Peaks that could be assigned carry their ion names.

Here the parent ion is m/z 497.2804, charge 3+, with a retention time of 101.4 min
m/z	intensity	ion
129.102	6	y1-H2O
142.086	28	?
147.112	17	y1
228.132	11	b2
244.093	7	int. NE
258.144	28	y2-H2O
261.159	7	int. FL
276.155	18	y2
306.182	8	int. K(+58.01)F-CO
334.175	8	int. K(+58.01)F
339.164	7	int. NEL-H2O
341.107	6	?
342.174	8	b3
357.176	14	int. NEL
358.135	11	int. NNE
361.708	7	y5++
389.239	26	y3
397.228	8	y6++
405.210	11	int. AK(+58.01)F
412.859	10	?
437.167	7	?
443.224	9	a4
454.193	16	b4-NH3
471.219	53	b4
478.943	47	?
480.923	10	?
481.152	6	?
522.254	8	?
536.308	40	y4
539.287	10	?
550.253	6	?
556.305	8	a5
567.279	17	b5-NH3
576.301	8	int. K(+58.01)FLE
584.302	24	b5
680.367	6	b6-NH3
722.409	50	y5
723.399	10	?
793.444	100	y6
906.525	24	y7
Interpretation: LNNELLAK(+58.01)FLEK
Assignment confidence: likely
Measured neutral mass: 1488.819 Da

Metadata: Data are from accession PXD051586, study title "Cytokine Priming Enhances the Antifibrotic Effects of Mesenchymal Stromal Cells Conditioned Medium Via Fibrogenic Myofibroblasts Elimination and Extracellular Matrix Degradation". The sample derives from Homo sapiens. Proteins were cut into peptides with trypsin. Spectrometer: Orbitrap Fusion.